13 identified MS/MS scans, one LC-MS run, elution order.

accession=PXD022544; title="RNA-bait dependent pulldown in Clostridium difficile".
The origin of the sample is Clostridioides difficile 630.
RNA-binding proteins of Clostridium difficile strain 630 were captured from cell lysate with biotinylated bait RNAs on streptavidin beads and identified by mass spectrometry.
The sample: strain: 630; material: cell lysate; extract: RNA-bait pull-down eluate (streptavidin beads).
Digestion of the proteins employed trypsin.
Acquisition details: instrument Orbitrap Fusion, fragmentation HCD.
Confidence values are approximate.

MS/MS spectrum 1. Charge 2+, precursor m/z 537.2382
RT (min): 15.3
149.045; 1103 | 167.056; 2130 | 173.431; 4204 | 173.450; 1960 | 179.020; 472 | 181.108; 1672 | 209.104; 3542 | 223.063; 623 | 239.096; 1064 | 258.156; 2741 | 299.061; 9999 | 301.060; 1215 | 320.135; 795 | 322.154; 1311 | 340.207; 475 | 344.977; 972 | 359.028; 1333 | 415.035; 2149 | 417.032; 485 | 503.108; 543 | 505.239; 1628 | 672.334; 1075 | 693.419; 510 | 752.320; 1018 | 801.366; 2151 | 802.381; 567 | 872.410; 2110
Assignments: 209.10 [b2] | 258.16 [y2-64] | 872.41 [y8-64] | 181.11 [a2] | 505.24 [prec-64^2] | 322.15 [y2] | 672.33 [y6-64] | 752.32 [b7] | 320.14 [b3-18]
Sequence: HAEGEIDM[Oxidation]R - probable, 90%

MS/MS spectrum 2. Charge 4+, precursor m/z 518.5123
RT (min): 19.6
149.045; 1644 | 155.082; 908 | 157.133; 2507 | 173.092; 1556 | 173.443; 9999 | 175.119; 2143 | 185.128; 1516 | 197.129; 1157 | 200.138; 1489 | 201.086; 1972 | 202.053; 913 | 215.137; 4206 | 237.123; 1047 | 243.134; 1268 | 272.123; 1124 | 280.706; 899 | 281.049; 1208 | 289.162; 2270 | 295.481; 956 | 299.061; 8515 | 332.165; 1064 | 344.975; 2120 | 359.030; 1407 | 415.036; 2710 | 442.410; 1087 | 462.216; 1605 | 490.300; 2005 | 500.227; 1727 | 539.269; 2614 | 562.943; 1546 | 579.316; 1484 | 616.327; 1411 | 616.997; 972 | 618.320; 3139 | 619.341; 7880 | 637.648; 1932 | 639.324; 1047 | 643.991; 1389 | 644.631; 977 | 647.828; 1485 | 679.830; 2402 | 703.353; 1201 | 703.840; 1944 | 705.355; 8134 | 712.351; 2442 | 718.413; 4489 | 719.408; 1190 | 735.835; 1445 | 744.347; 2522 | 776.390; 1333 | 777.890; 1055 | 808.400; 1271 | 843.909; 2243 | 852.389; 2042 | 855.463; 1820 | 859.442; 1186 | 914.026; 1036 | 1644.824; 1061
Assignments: 619.34 [y5] | 718.41 [y6] | 539.27 [y13^3] | 744.35 [y12^2] | 712.35 [y12-64^2] | 679.83 [y11^2] | 843.91 [y14^2] | 175.12 [y1] | 490.30 [y4] | 855.46 [y7] | 562.94 [y14^3] | 647.83 [y11-64^2] | 735.84 [y12-17^2] | 808.40 [y13^2] | 272.12 [b3]
Sequence: AAELAKENM[Oxidation]QNHVETLTR - confident, 99%

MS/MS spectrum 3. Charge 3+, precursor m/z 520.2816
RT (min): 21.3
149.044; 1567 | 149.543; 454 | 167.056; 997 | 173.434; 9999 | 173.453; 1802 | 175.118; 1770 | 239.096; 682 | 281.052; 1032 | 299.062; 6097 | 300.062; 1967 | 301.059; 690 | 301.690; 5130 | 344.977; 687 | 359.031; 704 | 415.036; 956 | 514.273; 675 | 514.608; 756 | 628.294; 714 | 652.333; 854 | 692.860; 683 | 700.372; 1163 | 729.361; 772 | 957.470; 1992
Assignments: 301.69 [y5^2] | 957.47 [b8] | 175.12 [y1] | 700.37 [y6-17] | 652.33 [y11^2] | 729.36 [b6] | 514.61 [prec-17^3] | 628.29 [b5] | 692.86 [b12^2] | 514.27 [prec-18^3]
Sequence: VRENETLDSALRR - probable, 90%

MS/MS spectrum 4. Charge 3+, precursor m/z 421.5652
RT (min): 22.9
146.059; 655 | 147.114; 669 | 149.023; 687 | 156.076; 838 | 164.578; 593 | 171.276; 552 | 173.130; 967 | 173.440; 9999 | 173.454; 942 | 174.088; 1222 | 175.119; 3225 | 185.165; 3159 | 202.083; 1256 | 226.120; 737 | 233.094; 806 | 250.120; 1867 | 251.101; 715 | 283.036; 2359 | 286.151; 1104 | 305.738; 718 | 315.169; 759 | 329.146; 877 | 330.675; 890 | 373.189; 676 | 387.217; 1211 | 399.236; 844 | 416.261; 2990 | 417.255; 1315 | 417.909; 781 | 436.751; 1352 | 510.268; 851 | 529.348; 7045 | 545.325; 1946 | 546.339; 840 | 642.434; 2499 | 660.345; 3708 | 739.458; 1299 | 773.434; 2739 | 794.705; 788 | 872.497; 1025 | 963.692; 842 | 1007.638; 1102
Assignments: 660.35 [y5] | 175.12 [y1] | 773.43 [y6] | 250.12 [a2] | 436.75 [y7^2] | 417.26 [y3] | 387.22 [y6^2] | 872.50 [y7] | 330.68 [y5^2] | 373.19 [b3-18]
Sequence: NYIVLDQNKR - confident, 99%

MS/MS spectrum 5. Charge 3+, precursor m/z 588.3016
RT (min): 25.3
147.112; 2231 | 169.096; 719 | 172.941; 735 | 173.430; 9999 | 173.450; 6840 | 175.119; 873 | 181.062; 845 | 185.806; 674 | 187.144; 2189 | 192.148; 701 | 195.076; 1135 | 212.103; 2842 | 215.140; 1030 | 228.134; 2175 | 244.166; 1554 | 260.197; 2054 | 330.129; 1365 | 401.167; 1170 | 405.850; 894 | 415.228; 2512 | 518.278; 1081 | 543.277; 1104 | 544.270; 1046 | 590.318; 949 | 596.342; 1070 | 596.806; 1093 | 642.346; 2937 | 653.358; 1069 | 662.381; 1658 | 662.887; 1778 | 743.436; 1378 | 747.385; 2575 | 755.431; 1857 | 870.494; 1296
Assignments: 642.35 [b6] | 747.39 [y7] | 147.11 [y1] | 260.20 [y2] | 755.43 [b7] | 330.13 [internal-DDV] | 401.17 [internal-ADDV] | 543.28 [b5] | 518.28 [y4]
Sequence: KLADDVLNM[Oxidation]GTAEEIK - probable, 90%

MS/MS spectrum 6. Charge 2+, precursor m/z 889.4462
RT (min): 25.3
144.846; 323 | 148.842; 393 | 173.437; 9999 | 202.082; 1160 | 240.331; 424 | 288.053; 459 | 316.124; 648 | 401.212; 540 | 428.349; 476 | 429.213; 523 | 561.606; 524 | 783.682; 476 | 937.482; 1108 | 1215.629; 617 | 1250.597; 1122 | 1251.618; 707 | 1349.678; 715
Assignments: 202.08 [b2] | 1250.60 [y11] | 937.48 [y8] | 1349.68 [y12] | 316.12 [b3] | 401.21 [a4] | 429.21 [b4]
Sequence: NSNIVAQNPFTSDSKR - probable, 90%

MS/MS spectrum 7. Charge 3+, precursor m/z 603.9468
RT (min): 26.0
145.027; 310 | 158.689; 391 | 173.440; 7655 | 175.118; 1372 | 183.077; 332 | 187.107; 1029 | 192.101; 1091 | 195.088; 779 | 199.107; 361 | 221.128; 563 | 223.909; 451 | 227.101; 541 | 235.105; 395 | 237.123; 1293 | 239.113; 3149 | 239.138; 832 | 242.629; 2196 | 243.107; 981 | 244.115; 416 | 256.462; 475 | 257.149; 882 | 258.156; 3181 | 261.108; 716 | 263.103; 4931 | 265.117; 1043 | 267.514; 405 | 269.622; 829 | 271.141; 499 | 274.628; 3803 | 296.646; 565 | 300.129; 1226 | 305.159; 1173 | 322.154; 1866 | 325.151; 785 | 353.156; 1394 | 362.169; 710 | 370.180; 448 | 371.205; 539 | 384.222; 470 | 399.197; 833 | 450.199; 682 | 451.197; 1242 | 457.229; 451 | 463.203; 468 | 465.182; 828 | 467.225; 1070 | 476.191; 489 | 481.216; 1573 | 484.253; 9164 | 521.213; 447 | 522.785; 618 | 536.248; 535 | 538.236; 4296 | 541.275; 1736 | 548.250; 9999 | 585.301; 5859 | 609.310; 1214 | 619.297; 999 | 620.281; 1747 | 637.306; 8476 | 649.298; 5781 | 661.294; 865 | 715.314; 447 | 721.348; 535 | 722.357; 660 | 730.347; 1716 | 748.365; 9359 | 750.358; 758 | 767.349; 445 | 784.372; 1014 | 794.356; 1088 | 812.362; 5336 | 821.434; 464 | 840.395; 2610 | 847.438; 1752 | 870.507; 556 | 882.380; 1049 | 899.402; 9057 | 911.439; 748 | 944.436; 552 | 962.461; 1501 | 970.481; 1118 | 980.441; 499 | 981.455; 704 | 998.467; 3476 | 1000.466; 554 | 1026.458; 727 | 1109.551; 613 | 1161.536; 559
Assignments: 548.25 [y4] | 748.37 [y6-64] | 484.25 [y4-64] | 899.40 [b8] | 637.31 [b6] | 585.30 [y5-64] | 649.30 [y5] | 812.36 [y6] | 263.10 [internal-FD] | 538.24 [b5] | 274.63 [y4^2] | 998.47 [b9] | 258.16 [y2-64] | 239.11 [b2] | 242.63 [y4-64^2] | 322.15 [y2] | 620.28 [b6-17] | 481.22 [b4] | 962.46 [y8-64] | 353.16 [b3] | 175.12 [y1] | 237.12 [internal-YT-28] | 451.20 [y3] | 300.13 [internal-NQG] | 609.31 [a6] | 970.48 [a9] | 794.36 [y6-18] | 882.38 [b8-17] | 265.12 [internal-YT] | 784.37 [b7] | 619.30 [b6-18] | 243.11 [internal-NQ] | 399.20 [internal-NQGV] | 269.62 [b5^2] | 325.15 [y5^2] | 911.44 [y7] | 1026.46 [y8] | 261.11 [b5-17^2] | 362.17 [internal-VFD] | 450.20 [b8^2] | 1161.54 [b10] | 227.10 [internal-PE] | 463.20 [b4-18] | 521.21 [b5-17] | 767.35 [b7-17] | 199.11 [internal-TP]
Sequence: THNQGVFDVYTPEM[Oxidation]R - confident, 99%

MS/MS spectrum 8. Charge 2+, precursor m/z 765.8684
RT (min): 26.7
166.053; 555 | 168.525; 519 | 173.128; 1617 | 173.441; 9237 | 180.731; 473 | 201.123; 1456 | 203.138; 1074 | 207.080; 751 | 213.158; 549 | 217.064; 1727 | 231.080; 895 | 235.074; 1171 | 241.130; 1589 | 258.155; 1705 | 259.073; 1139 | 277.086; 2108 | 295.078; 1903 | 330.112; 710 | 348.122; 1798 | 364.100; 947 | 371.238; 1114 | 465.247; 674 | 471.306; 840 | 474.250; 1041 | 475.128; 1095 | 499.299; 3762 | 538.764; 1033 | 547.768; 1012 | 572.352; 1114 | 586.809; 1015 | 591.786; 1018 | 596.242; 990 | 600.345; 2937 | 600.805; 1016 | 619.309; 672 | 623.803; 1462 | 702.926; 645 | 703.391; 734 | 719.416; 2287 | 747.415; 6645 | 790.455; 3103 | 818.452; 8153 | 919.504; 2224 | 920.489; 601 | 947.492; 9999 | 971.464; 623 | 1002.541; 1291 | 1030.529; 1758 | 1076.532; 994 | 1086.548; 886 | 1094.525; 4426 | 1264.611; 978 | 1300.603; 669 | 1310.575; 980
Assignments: 947.49 [b8] | 818.45 [b7] | 747.42 [b6] | 1094.53 [b9] | 499.30 [b4] | 790.46 [a7] | 600.35 [b5] | 719.42 [a6] | 277.09 [internal-EM[Oxidation]] | 295.08 [internal-M[Oxidation]M[Oxidation]] | 348.12 [internal-AEM[Oxidation]] | 1030.53 [b9-64] | 217.06 [internal-M[Oxidation]S-18] | 258.16 [b2] | 173.13 [internal-SL-28] | 241.13 [b2-17] | 201.12 [internal-SL] | 235.07 [internal-M[Oxidation]S] | 259.07 [internal-EM[Oxidation]-18] | 371.24 [b3] | 572.35 [a5] | 203.14 [y2] | 474.25 [b8^2] | 538.76 [b9-18^2] | 547.77 [b9^2] | 1310.58 [b11-18] | 207.08 [internal-M[Oxidation]S-28] | 330.11 [internal-AEM[Oxidation]-18] | 465.25 [b8-18^2]
Sequence: TRIQTFAEM[Oxidation]M[Oxidation]SLA - confident, 99%

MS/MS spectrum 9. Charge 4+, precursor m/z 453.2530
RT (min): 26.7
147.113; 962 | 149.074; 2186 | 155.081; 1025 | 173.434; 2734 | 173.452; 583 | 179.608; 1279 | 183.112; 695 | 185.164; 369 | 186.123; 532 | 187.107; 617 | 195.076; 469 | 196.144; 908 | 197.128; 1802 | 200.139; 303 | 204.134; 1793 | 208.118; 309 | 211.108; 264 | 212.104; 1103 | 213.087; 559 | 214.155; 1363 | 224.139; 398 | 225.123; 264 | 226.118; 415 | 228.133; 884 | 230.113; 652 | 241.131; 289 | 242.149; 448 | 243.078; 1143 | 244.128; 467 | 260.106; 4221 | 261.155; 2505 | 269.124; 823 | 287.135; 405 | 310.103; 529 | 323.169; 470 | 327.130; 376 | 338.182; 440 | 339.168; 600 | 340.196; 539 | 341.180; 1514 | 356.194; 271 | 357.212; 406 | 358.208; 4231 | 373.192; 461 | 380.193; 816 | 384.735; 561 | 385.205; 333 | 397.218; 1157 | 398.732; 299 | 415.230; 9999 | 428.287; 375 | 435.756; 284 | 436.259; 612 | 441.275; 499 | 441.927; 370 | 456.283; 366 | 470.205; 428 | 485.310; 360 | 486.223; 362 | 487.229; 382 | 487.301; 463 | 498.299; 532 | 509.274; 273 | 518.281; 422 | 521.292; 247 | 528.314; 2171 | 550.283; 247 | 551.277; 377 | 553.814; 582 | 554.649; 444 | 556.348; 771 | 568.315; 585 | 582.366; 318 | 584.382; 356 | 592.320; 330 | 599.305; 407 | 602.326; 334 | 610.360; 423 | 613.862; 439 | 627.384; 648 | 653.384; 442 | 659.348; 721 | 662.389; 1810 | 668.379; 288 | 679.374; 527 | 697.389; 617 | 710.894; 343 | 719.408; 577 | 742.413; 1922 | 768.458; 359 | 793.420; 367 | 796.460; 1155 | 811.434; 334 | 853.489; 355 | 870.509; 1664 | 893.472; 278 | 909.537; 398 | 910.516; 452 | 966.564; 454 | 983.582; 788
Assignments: 415.23 [y5] | 358.21 [y4] | 260.11 [b2] | 261.16 [y3] | 528.31 [y6] | 742.41 [y8] | 662.39 [y13^2] | 204.13 [y2] | 870.51 [y9] | 341.18 [y4-17] | 214.16 [internal-QI-28] | 179.61 [y4^2] | 243.08 [b2-17] | 212.10 [internal-NP] | 155.08 [internal-GP] | 147.11 [y1] | 228.13 [internal-IN] | 269.12 [internal-GPGG] | 983.58 [y10] | 556.35 [y11^2] | 627.38 [y7] | 187.11 [y2-17] | 697.39 [internal-PDKIKD] | 719.41 [y14^2] | 213.09 [internal-PD] | 340.20 [y4-18] | 186.12 [y2-18] | 244.13 [y3-17] | 373.19 [b3] | 966.56 [y10-17] | 242.15 [internal-QI] | 653.38 [y13-18^2] | 613.86 [y12^2] | 470.21 [b4-17] | 610.36 [y7-17] | 357.21 [internal-DKI] | 487.23 [b4] | 327.13 [internal-NPD] | 441.93 [y13^3] | 456.28 [internal-IKDV] | 485.31 [internal-DKIK] | 853.49 [y9-17] | 710.89 [y14-17^2] | 592.32 [b10^2] | 208.12 [y5^2] | 200.14 [internal-IN-28] | 435.76 [y9^2] | 356.19 [internal-QIN]
Sequence: MQINPDKIKDVIGPGGK - confident, 99%

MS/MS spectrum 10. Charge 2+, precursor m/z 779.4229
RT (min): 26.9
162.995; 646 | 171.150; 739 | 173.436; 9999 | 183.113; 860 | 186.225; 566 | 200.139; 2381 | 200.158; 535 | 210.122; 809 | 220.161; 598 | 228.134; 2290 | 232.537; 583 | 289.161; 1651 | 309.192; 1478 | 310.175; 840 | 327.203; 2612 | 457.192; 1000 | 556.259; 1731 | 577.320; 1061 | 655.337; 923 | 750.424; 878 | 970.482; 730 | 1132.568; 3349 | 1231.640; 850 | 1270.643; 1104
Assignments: 1132.57 [y10] | 327.20 [b3] | 200.14 [a2] | 228.13 [b2] | 556.26 [internal-PTEEV] | 309.19 [b3-18] | 577.32 [y5] | 457.19 [internal-PTEE] | 1231.64 [y11] | 310.18 [b3-17] | 210.12 [b2-18]
Sequence: QVVVPTEEVVETTK - probable, 90%

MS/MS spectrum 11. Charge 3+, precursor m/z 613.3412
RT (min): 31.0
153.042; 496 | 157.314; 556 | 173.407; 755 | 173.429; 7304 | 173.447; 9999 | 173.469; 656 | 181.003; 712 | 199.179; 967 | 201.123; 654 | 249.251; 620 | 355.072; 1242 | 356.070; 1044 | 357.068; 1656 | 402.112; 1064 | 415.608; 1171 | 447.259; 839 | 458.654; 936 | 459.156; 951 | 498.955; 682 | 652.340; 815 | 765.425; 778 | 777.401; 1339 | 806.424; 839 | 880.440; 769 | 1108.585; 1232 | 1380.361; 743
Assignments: 199.18 [a2] | 806.42 [y13^2] | 652.34 [y5] | 765.43 [y6] | 880.44 [y7]
Sequence: ILFKDLDLDIYRGEK - probable, 90%

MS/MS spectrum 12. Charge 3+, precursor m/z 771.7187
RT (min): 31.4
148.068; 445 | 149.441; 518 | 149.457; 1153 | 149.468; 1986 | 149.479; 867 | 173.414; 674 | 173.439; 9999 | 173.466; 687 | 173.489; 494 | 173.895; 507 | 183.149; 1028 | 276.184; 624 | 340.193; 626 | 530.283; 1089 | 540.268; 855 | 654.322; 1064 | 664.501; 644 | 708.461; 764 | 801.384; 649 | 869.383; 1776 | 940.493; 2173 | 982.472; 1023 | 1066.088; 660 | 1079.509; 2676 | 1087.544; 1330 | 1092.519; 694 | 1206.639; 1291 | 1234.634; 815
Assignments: 1079.51 [y9] | 940.49 [b9] | 869.38 [y7] | 1087.54 [b10] | 654.32 [internal-PRDGID] | 982.47 [y8] | 540.27 [y9^2] | 1234.63 [b11] | 801.38 [y13^2]
Sequence: SAKPRDGIDFFPLSVDYEEK - probable, 90%

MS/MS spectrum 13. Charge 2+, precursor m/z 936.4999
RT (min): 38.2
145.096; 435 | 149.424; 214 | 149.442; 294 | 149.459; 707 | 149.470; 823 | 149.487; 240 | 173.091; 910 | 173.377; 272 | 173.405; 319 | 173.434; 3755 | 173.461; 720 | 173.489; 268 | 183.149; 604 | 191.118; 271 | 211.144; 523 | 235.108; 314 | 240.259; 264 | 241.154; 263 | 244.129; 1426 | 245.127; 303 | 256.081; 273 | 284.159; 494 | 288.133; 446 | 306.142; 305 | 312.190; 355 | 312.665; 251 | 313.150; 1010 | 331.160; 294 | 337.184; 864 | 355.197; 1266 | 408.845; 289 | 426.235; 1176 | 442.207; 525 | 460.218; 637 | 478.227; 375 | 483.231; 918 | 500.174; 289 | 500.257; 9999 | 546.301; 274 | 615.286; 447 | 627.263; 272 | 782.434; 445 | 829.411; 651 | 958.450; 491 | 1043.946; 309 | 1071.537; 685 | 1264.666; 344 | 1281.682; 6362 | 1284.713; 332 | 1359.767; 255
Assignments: 500.26 [y4] | 1281.68 [y11] | 244.13 [b3] | 483.23 [y4-17] | 173.09 [b2] | 1071.54 [y9] | 829.41 [y7] | 460.22 [b5-18] | 183.15 [internal-IP-28] | 211.14 [internal-IP] | 958.45 [y8] | 615.29 [y5] | 288.13 [internal-AFS-18] | 145.10 [a2] | 478.23 [b5] | 1264.67 [y11-17] | 235.11 [internal-FS] | 306.14 [internal-AFS]
Sequence: TAAFSIPILETIDPNNR - probable, 90%; TAASFIPILETIDPNNR - unlikely, 10%
Two adjacent residues could be the other way round.